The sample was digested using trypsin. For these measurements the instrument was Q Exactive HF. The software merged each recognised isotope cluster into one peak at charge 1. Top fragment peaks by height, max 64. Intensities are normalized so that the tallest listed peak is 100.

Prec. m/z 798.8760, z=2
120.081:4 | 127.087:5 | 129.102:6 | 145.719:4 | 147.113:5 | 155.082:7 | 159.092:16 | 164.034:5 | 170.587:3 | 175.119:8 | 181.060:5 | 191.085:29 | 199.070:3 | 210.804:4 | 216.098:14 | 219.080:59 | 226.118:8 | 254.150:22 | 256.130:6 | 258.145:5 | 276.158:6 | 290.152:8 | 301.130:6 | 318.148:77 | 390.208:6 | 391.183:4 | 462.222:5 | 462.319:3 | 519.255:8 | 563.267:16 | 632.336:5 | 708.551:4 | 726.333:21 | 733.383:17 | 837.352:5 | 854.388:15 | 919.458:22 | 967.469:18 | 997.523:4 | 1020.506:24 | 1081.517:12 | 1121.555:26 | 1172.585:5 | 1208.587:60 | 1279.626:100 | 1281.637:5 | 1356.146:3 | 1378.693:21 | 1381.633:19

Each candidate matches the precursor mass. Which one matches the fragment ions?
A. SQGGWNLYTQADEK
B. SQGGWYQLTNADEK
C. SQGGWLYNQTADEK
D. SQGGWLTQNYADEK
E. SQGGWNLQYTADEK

E

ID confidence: very likely, 90%
Matched peaks:
- y(1)-H2O, 129.102
- y(1), 147.113
- imm W, 159.092
- b(2)-NH3, 199.070
- b(2), 216.098
- y(2)-H2O, 258.145
- y(2), 276.158
- int. GGW, 301.130
- y(3), 391.183
- y(4), 462.222
- int. NLQY, 519.255
- y(5), 563.267
- y(6), 726.333
- y(7)-NH3, 837.352
- y(7), 854.388
- y(8), 967.469
- y(9), 1081.517
- y(12), 1381.633